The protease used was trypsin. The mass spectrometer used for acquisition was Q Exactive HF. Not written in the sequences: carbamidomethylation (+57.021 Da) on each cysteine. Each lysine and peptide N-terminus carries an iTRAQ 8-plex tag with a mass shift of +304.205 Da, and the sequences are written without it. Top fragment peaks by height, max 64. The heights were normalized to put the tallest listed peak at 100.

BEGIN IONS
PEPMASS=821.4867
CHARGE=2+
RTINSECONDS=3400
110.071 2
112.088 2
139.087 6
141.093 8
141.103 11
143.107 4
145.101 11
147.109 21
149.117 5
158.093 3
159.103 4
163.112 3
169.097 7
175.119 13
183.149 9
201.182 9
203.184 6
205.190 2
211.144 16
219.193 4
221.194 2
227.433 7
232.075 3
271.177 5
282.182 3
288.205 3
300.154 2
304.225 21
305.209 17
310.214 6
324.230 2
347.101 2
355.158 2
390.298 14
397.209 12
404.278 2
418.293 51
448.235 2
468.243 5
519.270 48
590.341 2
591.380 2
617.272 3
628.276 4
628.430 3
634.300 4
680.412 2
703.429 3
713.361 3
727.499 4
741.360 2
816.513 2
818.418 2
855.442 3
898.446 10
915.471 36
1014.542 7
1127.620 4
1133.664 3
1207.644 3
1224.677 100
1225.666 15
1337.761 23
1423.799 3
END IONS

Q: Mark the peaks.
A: 1224.68 is y11 | 418.29 is b1 | 519.27 is y4 | 915.47 is y8 | 211.14 is internal PL | 390.30 is a1 | 175.12 is y1 | 397.21 is internal PALD | 141.10 is internal PA-CO | 898.45 is y8-NH3 | 183.15 is internal PL-CO | 1014.54 is y9 | 169.10 is internal PA | 310.21 is internal PLV | 468.24 is internal PALDA | 271.18 is y2-NH3 | 628.28 is internal PALDAC | 1127.62 is y10 | 727.50 is b4 | 634.30 is y5 | 1207.64 is y11-NH3 | 628.43 is b3 | 282.18 is internal PAL | 288.21 is y2 | 232.08 is internal AC | 158.09 is y1-NH3 | 617.27 is y5-NH3 | 448.24 is y3 | 347.10 is internal DAC | 818.42 is y7 | 300.15 is internal ALD | 112.09 is R-NH3 immonium

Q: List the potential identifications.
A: LPLVPALDACLR (very high, 99%)

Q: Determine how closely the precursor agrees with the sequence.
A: Theoretical m/z = 821.4868, thus error = -0.1 ppm.

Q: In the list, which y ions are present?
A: y1, y2, y3, y4, y5, y7, y8, y9, y10 and y11.